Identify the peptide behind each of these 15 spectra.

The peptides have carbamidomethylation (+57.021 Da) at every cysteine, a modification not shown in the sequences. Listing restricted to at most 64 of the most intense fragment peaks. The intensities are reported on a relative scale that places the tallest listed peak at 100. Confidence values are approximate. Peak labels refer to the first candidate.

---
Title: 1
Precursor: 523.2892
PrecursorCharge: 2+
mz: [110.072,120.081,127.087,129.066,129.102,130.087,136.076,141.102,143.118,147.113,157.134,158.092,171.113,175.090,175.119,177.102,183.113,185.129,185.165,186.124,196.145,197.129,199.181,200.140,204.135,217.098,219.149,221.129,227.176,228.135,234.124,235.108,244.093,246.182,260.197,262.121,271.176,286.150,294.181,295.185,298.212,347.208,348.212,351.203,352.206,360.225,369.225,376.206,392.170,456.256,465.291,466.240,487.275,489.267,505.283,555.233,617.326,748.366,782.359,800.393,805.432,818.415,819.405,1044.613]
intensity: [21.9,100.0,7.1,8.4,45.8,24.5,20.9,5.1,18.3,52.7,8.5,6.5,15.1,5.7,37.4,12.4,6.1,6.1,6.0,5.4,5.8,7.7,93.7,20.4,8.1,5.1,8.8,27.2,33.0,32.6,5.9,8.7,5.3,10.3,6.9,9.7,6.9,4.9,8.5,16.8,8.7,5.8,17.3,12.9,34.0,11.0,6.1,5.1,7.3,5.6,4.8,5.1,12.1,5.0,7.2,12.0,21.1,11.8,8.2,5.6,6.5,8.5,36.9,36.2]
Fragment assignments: y(1) = 147.113; y(2) = 246.182; y(3) = 360.225; y(4) = 489.267; y(6) = 617.326; y(7) = 748.366; y(8) = 819.405; b(2) = 227.176; b(3) = 298.212; b(8) = 800.393; y(1)-H2O = 129.102; y(1)-NH3 = 130.087; a(2) = 199.181
Top hit: LIAMGAENVK
ID confidence: confident

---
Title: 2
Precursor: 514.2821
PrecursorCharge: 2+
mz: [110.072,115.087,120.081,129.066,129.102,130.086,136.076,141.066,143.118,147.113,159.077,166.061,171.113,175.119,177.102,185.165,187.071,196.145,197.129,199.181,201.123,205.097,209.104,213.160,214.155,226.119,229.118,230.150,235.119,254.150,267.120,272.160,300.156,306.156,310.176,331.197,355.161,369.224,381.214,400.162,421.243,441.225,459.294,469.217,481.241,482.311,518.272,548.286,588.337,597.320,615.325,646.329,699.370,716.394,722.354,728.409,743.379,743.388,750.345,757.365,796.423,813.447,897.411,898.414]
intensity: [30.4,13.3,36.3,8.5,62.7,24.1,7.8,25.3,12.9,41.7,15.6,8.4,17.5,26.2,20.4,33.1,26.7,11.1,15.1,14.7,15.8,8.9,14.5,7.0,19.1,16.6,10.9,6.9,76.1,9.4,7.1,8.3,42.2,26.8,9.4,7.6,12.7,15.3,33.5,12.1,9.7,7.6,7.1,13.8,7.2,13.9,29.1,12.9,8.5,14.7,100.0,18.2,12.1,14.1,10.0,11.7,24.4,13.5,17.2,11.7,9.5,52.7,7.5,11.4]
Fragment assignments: y(1) = 147.113; y(2) = 310.176; y(3) = 381.214; y(4) = 518.272; y(5) = 615.325; y(6) = 728.409; b(2) = 187.071; b(3) = 300.156; b(8)^2+ = 441.225; y(1)-H2O = 129.102; y(1)-NH3 = 130.086; a(2) = 159.077; a(3) = 272.160; internal-PHA = 306.156; internal-PHAY = 469.217; imm. H = 110.072; imm. Y = 136.076
Top hit: ADLLPHAYK
ID confidence: confident

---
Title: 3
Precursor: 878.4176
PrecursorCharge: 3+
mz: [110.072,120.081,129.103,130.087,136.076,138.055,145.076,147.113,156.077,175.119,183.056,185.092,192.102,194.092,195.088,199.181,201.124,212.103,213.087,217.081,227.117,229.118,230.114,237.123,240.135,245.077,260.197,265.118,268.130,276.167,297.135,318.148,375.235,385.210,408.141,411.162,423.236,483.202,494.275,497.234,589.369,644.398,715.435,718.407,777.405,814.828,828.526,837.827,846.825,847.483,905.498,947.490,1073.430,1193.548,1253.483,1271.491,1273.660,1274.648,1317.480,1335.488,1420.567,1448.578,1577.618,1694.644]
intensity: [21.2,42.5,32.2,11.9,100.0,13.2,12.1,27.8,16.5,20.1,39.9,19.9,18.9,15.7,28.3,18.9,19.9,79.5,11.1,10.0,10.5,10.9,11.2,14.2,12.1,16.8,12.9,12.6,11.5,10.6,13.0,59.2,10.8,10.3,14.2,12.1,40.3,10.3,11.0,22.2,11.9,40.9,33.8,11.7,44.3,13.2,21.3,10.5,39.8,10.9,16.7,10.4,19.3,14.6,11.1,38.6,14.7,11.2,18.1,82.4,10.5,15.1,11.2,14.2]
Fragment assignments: y(1) = 147.113; y(2) = 260.197; y(6) = 644.398; y(7) = 715.435; y(8) = 828.526; b(10) = 1073.430; b(12) = 1335.488; b(13) = 1448.578; b(14) = 1577.618; b(15)^2+ = 846.825; y(1)-H2O = 129.103; y(1)-NH3 = 130.087; b(12)-CH4SO = 1271.491; b(12)-H2O = 1317.480; b(15)-H2O^2+ = 837.827; internal-PSTV = 385.210; imm. H = 110.072
Top hit: (-17.03)-QPDHSTHTGEM(+15.99)DLEDLIAPSTVIK
ID confidence: probable

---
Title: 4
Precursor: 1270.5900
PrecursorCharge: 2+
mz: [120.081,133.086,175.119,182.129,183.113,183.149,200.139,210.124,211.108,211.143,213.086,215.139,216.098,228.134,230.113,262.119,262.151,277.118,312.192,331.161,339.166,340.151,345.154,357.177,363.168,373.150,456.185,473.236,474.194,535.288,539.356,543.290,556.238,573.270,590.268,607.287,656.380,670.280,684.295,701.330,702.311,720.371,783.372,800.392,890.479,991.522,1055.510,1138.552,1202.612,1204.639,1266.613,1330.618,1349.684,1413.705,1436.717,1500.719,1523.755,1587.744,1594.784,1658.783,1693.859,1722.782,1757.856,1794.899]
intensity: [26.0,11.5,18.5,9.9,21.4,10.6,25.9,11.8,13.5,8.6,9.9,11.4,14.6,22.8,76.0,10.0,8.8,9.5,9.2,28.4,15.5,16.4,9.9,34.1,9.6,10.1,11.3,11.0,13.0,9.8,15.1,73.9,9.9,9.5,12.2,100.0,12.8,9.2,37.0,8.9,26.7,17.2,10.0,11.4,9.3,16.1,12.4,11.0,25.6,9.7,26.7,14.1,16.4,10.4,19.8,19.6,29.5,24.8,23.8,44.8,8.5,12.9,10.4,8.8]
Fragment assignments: y(1) = 175.119; y(2) = 262.151; y(5) = 607.287; y(6) = 720.371; y(9) = 1055.510; y(12) = 1330.618; y(16) = 1722.782; b(2) = 228.134; b(3) = 357.177; y(5)-CH4SO = 543.290; y(8)-CH4SO = 890.479; y(9)-CH4SO = 991.522; y(10)-CH4SO = 1138.552; y(12)-CH4SO = 1266.613; y(14)-CH4SO = 1500.719; y(15)-CH4SO = 1587.744; y(16)-CH4SO = 1658.783; y(17)-CH4SO = 1757.856; b(2)-H2O = 210.124; b(2)-NH3 = 211.108; b(3)-H2O = 339.166; b(3)-NH3 = 340.151; b(6)-H2O = 701.330; b(6)-NH3 = 702.311; b(7)-H2O = 800.392; a(2) = 200.139; internal-LPT = 312.192; internal-FNT-H2O = 345.154; internal-FNT = 363.168; imm. F = 120.081
Top hit: QVEFNTVASSFGAM(+15.99)TSFLPTM(+15.99)SR
ID confidence: probable

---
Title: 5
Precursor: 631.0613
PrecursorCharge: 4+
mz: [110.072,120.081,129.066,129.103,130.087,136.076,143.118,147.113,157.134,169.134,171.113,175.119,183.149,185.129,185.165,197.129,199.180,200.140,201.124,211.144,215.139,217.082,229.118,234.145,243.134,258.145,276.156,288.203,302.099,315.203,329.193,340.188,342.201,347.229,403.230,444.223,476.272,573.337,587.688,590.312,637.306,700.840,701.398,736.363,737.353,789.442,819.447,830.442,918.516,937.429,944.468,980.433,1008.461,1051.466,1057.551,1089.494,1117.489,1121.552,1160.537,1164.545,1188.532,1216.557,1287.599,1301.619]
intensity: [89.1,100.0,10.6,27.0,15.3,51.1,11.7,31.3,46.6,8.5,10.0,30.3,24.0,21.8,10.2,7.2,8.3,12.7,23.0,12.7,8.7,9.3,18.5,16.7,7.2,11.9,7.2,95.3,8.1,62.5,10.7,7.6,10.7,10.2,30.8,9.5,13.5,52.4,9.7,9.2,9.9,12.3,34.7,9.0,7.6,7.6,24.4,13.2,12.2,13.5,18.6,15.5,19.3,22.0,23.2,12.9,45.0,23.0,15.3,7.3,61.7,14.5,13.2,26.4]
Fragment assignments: y(1) = 147.113; y(2) = 234.145; y(3) = 347.229; y(4) = 476.272; y(5) = 590.312; y(6) = 737.353; y(8) = 937.429; y(9) = 1008.461; y(10) = 1121.552; b(2) = 185.129; b(10) = 1164.545; b(11) = 1301.619; b(12)^2+ = 700.840; y(1)-H2O = 129.103; y(1)-NH3 = 130.087; y(9)-CH4SO = 944.468; y(10)-CH4SO = 1057.551; y(20)-NH3^2+ = 1160.537; a(2) = 157.134; internal-ADD = 302.099; imm. H = 110.072
Top hit: LADDLHQELEHVLAAEM(+15.99)NELSK
ID confidence: confident

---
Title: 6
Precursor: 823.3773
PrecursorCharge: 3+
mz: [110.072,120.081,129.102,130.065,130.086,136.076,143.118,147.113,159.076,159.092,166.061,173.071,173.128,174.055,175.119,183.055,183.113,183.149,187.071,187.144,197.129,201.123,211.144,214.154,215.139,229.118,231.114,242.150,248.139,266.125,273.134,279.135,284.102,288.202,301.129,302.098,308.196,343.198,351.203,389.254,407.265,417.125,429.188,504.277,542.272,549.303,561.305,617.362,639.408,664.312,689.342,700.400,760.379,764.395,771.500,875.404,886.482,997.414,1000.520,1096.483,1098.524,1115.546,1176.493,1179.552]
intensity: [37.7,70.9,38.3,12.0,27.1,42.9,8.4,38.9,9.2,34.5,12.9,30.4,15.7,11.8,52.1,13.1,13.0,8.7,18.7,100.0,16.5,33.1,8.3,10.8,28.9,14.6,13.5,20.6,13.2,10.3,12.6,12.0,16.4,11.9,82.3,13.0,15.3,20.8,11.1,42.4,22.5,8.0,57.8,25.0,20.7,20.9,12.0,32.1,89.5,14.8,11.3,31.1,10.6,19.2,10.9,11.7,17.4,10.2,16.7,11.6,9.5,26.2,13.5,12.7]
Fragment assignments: y(1) = 175.119; y(2) = 288.202; y(3) = 389.254; y(4) = 504.277; y(5) = 617.362; y(6) = 764.395; y(9) = 1179.552; b(2) = 301.129; b(3) = 429.188; b(4) = 542.272; b(5) = 689.342; b(6) = 760.379; b(7) = 875.404; b(10) = 1176.493; y(6)-CH4SO = 700.400; y(7)-CH4SO = 886.482; y(8)-CH4SO = 1000.520; y(9)-CH4SO = 1115.546; a(2) = 273.134; internal-DAD = 302.098; internal-DADD = 417.125; imm. H = 110.072; imm. F = 120.081; imm. Y = 136.076; imm. W = 159.092
Top hit: YHQLFADADDIDNWM(+15.99)LDTLR
ID confidence: confident

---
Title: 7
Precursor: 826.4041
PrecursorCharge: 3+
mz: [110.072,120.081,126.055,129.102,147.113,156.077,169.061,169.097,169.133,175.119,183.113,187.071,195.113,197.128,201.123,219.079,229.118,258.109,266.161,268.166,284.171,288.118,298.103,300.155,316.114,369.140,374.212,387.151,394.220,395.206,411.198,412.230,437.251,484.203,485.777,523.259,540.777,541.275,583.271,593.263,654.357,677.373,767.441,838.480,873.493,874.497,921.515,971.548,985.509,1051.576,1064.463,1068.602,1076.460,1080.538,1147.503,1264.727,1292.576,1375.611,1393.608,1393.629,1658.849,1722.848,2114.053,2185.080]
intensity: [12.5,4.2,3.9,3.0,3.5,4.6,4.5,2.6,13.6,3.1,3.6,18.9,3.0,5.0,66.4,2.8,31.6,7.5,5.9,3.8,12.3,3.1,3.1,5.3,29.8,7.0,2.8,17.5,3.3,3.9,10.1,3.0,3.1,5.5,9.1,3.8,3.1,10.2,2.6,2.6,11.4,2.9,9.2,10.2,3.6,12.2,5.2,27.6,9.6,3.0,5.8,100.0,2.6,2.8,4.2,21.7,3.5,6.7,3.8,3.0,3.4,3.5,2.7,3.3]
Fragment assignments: y(1) = 147.113; y(2) = 284.171; y(3) = 412.230; y(4) = 541.275; y(5) = 654.357; y(6) = 767.441; y(7) = 838.480; y(8) = 985.509; y(15) = 1722.848; b(2) = 229.118; b(3) = 300.155; b(11) = 1064.463; b(13) = 1292.576; b(14) = 1393.629; y(1)-H2O = 129.102; y(2)-H2O = 266.161; y(3)-H2O = 394.220; y(3)-NH3 = 395.206; y(4)-H2O = 523.259; y(8)-CH4SO = 921.515; y(15)-CH4SO = 1658.849; y(20)-CH4SO = 2114.053; y(21)-CH4SO = 2185.080; b(14)-H2O = 1375.611; a(2) = 201.123; imm. H = 110.072
Top hit: DLAGDSPVHGDLDTVM(+15.99)ALIEQHK
ID confidence: confident

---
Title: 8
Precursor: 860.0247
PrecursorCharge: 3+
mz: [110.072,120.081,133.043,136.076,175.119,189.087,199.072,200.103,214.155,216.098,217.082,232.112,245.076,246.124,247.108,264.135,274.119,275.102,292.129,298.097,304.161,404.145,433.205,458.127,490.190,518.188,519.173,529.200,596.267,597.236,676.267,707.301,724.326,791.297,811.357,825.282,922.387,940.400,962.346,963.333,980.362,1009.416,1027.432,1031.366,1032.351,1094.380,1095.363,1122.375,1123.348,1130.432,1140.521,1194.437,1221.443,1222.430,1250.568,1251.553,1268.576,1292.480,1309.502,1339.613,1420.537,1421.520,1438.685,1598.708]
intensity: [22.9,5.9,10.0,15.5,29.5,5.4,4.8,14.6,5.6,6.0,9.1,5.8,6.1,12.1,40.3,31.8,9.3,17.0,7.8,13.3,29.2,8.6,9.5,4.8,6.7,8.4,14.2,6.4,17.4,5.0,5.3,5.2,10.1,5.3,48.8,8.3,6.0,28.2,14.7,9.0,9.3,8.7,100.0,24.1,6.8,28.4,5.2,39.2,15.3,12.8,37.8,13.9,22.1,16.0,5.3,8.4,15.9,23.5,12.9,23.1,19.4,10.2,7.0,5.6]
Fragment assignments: y(1) = 175.119; y(2) = 304.161; y(3) = 433.205; y(4) = 596.267; y(5) = 724.326; y(6) = 811.357; y(7) = 940.400; y(8) = 1027.432; y(9) = 1140.521; y(10) = 1268.576; y(11) = 1339.613; y(12) = 1438.685; y(13) = 1598.708; b(2) = 292.129; b(7) = 980.362; y(5)-NH3 = 707.301; y(7)-H2O = 922.387; y(8)-H2O = 1009.416; y(10)-H2O = 1250.568; y(10)-NH3 = 1251.553; b(2)-H2O = 274.119; b(2)-NH3 = 275.102; b(3)-NH3 = 404.145; b(4)-H2O = 518.188; b(4)-NH3 = 519.173; b(6)-H2O = 825.282; b(7)-H2O = 962.346; b(7)-NH3 = 963.333; b(8)-H2O = 1122.375; b(9)-H2O = 1221.443; b(9)-NH3 = 1222.430; b(10)-H2O = 1292.480; b(11)-H2O = 1420.537; b(11)-NH3 = 1421.520; a(2) = 264.135; internal-SE-CO = 189.087; internal-SE-H2O = 199.072; internal-AQ = 200.103; internal-SQ = 216.098; internal-SE = 217.082; internal-ED = 245.076; internal-CH = 298.097; internal-CHC = 458.127; imm. H = 110.072; imm. F = 120.081; imm. C(cam) = 133.043; imm. Y = 136.076
Top hit: QYEDFCHCVAQISESQYEER
ID confidence: confident

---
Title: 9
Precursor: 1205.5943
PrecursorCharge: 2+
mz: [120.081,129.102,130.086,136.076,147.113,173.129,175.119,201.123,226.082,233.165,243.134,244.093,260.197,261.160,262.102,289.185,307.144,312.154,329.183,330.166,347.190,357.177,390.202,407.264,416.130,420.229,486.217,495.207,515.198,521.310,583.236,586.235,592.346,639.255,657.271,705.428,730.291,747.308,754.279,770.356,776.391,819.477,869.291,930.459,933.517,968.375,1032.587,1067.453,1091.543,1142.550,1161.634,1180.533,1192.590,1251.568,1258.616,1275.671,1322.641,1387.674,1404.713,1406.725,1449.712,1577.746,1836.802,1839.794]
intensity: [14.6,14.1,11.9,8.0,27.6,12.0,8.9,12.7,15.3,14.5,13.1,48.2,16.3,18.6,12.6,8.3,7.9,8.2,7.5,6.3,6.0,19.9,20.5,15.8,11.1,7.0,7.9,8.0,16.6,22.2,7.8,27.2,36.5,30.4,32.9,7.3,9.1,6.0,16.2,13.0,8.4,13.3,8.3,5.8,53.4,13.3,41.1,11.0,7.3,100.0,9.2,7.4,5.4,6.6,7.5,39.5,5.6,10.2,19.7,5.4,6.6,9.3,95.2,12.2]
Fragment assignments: y(1) = 147.113; y(3) = 289.185; y(4) = 420.229; y(7) = 776.391; y(15) = 1577.746; b(2) = 261.160; b(3) = 390.202; y(1)-H2O = 129.102; y(1)-NH3 = 130.086; y(2)-NH3 = 201.123; a(2) = 233.165; imm. F = 120.081
Top hit: FLEVSSGLEGASESLQDQLMAAK
ID confidence: probable

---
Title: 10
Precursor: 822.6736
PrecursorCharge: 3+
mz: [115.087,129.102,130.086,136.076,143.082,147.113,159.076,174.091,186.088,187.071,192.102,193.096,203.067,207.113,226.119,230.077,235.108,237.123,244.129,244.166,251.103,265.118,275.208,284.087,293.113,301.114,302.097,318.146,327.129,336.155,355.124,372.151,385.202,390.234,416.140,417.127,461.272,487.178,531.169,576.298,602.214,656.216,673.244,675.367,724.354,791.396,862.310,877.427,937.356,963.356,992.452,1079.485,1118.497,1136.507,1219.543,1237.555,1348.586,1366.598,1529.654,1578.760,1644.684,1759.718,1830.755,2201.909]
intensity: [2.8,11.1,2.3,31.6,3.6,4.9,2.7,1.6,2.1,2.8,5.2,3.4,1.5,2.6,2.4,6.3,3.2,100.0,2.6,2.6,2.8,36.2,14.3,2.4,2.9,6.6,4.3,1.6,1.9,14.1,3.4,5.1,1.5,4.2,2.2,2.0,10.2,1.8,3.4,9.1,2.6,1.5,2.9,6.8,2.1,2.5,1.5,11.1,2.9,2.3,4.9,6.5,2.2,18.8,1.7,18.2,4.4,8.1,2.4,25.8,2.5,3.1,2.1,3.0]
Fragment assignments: y(1) = 147.113; y(2) = 275.208; y(3) = 390.234; y(4) = 461.272; y(5) = 576.298; y(6) = 675.367; y(8) = 877.427; y(9) = 992.452; y(10) = 1079.485; y(11) = 1136.507; y(12) = 1237.555; y(13) = 1366.598; y(14) = 1529.654; y(15) = 1644.684; y(16) = 1759.718; y(17) = 1830.755; y(21) = 2201.909; b(2) = 265.118; b(3) = 336.155; b(9) = 937.356; y(1)-H2O = 129.102; y(1)-NH3 = 130.086; y(11)-H2O = 1118.497; y(12)-H2O = 1219.543; y(13)-H2O = 1348.586; b(3)-H2O = 318.146; a(2) = 237.123; internal-AA-CO = 115.087; internal-AA = 143.082; internal-TG = 159.076; internal-AN = 186.088; internal-DA = 187.071; internal-SD = 203.067; internal-YA-CO = 207.113; internal-ND = 230.077; internal-YA = 235.108; internal-DK = 244.129; internal-YE = 293.113; internal-AND = 301.114; internal-DAD = 302.097; internal-AAND = 372.151; internal-NDAD = 416.140; internal-DADD = 417.127; imm. Y = 136.076
Top hit: TYAANDADDYETGSDSDVDADKK
ID confidence: confident

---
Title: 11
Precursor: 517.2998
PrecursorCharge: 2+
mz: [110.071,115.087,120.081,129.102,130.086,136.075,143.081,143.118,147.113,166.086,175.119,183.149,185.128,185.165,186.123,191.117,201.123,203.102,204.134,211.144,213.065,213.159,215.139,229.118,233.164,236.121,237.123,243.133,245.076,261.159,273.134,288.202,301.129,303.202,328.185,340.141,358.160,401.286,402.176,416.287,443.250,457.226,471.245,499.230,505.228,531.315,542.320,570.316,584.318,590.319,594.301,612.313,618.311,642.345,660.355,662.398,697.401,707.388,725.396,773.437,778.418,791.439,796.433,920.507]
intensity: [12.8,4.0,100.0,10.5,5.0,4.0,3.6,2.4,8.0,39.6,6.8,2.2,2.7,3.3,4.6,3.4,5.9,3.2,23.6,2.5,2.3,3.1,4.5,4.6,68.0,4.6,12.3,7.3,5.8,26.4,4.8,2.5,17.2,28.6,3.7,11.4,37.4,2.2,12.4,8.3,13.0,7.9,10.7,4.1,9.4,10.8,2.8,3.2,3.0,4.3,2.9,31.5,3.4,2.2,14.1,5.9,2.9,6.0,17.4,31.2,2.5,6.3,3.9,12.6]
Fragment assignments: y(1) = 147.113; y(2) = 204.134; y(3) = 303.202; y(4) = 416.287; y(5) = 531.315; y(6) = 660.355; y(7) = 773.437; y(8) = 920.507; b(2) = 261.159; b(5) = 618.311; y(1)-H2O = 129.102; y(1)-NH3 = 130.086; y(2)-H2O = 186.123; y(6)-H2O = 642.345; a(2) = 233.164; a(5) = 590.319; internal-IV-CO = 185.165; internal-DI-CO = 201.123; internal-IV = 213.159; internal-LE-CO = 215.139; internal-DI = 229.118; internal-LE = 243.133; internal-ED = 245.076; internal-DIV = 328.185; internal-LED = 358.160; internal-EDIV = 457.226; internal-LEDI = 471.245; internal-FLED = 505.228; imm. F = 120.081
Top hit: IFLEDIVGK
ID confidence: confident

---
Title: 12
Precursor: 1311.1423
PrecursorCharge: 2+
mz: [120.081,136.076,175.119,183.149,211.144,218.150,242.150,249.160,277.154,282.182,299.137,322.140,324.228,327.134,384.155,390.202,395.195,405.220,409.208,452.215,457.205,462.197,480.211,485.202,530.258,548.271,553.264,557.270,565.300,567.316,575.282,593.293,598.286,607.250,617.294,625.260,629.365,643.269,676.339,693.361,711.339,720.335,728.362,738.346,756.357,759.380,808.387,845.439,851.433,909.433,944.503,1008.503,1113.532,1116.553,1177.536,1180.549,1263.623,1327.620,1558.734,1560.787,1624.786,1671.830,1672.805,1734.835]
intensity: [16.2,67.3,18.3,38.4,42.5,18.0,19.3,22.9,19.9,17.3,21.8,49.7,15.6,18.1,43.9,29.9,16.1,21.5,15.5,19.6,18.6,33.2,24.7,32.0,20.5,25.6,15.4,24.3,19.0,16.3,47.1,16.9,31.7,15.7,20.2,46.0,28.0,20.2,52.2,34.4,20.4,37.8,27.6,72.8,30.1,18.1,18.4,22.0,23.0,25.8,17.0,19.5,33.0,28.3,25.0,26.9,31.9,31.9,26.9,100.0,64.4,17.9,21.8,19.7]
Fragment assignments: y(2) = 218.150; y(6) = 693.361; y(7) = 808.387; y(8) = 909.433; y(9) = 1008.503; y(11) = 1180.549; y(12) = 1327.620; y(15) = 1624.786; b(6) = 593.293; b(7) = 756.357; y(6)-CH4SO = 629.365; y(6)-NH3 = 676.339; y(8)-CH4SO = 845.439; y(9)-CH4SO = 944.503; y(11)-CH4SO = 1116.553; y(12)-CH4SO = 1263.623; y(15)-CH4SO = 1560.787; y(16)-H2O = 1734.835; b(6)-H2O = 575.282; b(7)-H2O = 738.346; b(8)-H2O = 851.433; a(6) = 565.300; a(7) = 728.362; internal-TGY = 322.140; internal-GYY = 384.155; internal-TGYY = 485.202; internal-PTVFGD = 617.294; imm. F = 120.081; imm. Y = 136.076
Top hit: IGTTGYYIQPTVFGDVTDNM(+15.99)TIAK
ID confidence: probable

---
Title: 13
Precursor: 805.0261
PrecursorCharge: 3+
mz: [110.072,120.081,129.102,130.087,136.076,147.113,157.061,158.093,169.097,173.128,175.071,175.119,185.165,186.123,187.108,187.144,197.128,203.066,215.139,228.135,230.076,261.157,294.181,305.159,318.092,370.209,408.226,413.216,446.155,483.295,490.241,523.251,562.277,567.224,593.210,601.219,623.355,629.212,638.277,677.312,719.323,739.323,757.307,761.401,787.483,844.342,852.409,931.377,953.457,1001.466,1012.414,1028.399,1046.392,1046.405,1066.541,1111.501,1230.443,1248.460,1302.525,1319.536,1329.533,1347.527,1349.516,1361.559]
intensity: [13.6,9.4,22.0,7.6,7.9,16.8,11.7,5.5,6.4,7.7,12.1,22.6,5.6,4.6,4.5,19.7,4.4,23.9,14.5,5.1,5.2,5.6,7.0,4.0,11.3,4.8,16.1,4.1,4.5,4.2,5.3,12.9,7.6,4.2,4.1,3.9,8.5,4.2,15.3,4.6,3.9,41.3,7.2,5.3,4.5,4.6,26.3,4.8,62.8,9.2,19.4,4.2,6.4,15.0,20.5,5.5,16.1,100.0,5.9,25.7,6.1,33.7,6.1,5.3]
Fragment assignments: y(1) = 147.113; y(2) = 294.181; y(3) = 408.226; y(4) = 523.251; y(5) = 638.277; y(6) = 739.323; y(7) = 852.409; y(8) = 953.457; y(9) = 1066.541; b(2) = 203.066; b(3) = 318.092; b(6) = 629.212; b(7) = 757.307; b(8) = 844.342; b(9) = 931.377; b(10) = 1046.405; b(11)^2+ = 567.224; b(12) = 1248.460; b(13) = 1347.527; y(1)-H2O = 129.102; y(1)-NH3 = 130.087; b(10)-H2O = 1028.399; b(12)-H2O = 1230.443; a(2) = 175.071; a(6) = 601.219; a(13) = 1319.536; internal-IT-CO = 187.144; internal-IT-H2O = 197.128; internal-IT = 215.139; internal-DN = 230.076; internal-TDDN = 446.155; imm. H = 110.072; imm. F = 120.081
Top hit: SDDSSHKSSDSDVITLTDDNFK
ID confidence: confident

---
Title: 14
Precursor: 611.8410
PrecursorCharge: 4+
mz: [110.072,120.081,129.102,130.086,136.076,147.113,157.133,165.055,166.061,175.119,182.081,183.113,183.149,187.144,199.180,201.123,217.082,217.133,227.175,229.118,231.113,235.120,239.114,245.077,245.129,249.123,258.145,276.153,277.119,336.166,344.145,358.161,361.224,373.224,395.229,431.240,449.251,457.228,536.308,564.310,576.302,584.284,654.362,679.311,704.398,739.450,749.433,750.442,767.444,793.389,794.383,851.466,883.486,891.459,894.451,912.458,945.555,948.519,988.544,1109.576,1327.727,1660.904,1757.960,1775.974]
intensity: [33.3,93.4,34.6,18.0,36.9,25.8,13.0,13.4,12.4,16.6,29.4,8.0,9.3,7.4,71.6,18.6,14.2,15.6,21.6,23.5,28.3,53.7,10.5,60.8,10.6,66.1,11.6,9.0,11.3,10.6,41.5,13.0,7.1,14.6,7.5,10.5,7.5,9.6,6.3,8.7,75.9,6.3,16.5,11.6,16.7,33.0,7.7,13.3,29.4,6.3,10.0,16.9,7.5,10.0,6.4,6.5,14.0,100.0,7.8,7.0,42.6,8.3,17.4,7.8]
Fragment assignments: y(1) = 147.113; y(2) = 276.153; y(4) = 536.308; y(6) = 750.442; y(8) = 988.544; y(11) = 1327.727; y(15) = 1775.974; b(2) = 227.175; y(1)-H2O = 129.102; y(1)-NH3 = 130.086; y(2)-H2O = 258.145; y(14)-H2O = 1660.904; y(15)-H2O = 1757.960; a(2) = 199.180; internal-PHT = 336.166; internal-DEV = 344.145; internal-LDE = 358.161; internal-PHTL = 449.251; internal-LDEV = 457.228; imm. H = 110.072; imm. F = 120.081
Top hit: ILDEVVPHTLPIETHTLFIEK
ID confidence: probable

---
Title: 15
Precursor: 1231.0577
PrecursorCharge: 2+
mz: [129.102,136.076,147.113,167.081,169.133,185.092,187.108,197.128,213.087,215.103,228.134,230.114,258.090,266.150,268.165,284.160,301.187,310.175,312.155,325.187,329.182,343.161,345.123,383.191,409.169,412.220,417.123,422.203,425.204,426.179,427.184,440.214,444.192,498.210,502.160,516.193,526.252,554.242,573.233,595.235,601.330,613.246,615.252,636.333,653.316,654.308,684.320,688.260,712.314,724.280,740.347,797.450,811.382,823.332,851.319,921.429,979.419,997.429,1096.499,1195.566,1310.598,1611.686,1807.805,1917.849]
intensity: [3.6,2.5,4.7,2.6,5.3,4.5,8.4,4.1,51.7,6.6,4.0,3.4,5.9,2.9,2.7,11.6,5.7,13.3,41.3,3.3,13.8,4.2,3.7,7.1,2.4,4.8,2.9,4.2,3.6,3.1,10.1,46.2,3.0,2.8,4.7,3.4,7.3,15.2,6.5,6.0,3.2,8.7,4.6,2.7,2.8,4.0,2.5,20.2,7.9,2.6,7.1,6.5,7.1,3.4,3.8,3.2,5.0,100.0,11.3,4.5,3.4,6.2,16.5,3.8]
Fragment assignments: y(1) = 147.113; y(2) = 310.175; y(3) = 425.204; y(4) = 554.242; y(5) = 653.316; y(6) = 740.347; y(8) = 997.429; y(9) = 1096.499; y(10) = 1195.566; y(11) = 1310.598; y(14) = 1611.686; y(16) = 1807.805; b(2) = 215.103; b(3) = 312.155; b(4) = 427.184; b(5) = 526.252; b(6) = 654.308; y(1)-H2O = 129.102; y(8)-H2O = 979.419; y(17)-H2O = 1917.849; b(4)-H2O = 409.169; a(2) = 187.108; a(3) = 284.160; internal-VP-CO = 169.133; internal-PD-CO = 185.092; internal-VP = 197.128; internal-PD = 213.087; internal-VQ = 228.134; internal-PC = 258.090; internal-PVA = 268.165; internal-VQP = 325.187; internal-DVQ = 343.161; internal-PCS = 345.123; internal-PVAD = 383.191; internal-ADDD = 417.123; internal-PDVQ = 440.214; internal-VPCS = 444.192; internal-PCSVE = 573.233; internal-PVADDD = 613.246; internal-PDVQPV = 636.333; internal-PCSVED = 688.260; imm. Y = 136.076
Top hit: DVPDVQPVADDDVVPCSVEDYK
ID confidence: confident

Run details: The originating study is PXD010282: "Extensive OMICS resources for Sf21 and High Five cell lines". The study covers Spodoptera frugiperda and Trichoplusia ni. Digestion: trypsin. These are deconvoluted peaks, so an ion of higher charge, the precursor included, can appear at its 1+ m/z.